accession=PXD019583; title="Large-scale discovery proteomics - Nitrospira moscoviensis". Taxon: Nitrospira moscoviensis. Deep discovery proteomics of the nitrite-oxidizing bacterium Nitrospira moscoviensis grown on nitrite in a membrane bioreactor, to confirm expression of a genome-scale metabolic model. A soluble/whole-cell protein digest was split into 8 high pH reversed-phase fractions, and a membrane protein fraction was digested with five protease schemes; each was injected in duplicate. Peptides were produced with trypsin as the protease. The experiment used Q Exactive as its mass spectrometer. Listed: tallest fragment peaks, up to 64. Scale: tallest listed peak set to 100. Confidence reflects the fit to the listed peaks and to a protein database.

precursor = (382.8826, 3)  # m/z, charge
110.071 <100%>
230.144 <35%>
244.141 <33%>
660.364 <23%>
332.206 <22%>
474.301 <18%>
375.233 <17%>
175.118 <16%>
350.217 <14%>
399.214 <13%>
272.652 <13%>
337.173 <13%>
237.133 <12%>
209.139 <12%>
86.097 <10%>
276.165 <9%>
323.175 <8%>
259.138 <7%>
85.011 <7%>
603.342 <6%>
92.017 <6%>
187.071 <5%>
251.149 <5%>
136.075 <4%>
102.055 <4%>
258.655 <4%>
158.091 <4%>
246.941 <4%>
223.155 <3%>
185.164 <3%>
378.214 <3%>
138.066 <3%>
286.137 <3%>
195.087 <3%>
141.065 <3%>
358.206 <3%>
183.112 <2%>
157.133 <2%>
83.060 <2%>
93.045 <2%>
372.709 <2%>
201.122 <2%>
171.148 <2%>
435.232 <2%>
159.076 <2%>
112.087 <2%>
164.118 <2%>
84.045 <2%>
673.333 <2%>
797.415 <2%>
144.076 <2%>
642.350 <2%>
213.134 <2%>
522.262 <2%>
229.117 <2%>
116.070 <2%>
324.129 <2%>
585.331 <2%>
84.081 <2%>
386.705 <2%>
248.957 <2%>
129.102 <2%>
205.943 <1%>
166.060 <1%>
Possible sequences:
  HVLHGEVVTR (prob. 99%)
Monoisotopic mass: 1145.6305 Da | Matched intensity: 78% | Cleavages seen: 8 of 9 | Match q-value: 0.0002 | Precursor neutral mass: 1145.626 Da | Stretches of unproven order: H1-V2
Explained peaks: imm(E-H2O) 84.045, imm(L/I) 86.097, imm(E) 102.055, imm(H) 110.071, imm(R-NH3) 112.087, y1-NH3 158.091, internal GE-CO 159.076, y1 175.118, internal VT-H2O 183.112, internal GE 187.071, internal HG 195.087, internal VT 201.122, a2 209.139, internal LH-CO 223.155, internal EV 229.117, b2 237.133, b4^2 244.141, internal LH 251.149, y2-NH3 259.138, b5^2 272.652, y2 276.165, internal GEV 286.137, internal HGE 324.129, b3-H2O 332.206, b6^2 337.173, b3 350.217, y3-NH3 358.206, y3 375.233, b7^2 386.705, y7^2 399.214, y4 474.301, y5-H2O 585.331, y5 603.342, y6-H2O 642.350, y6 660.364, b6 673.333, y7 797.415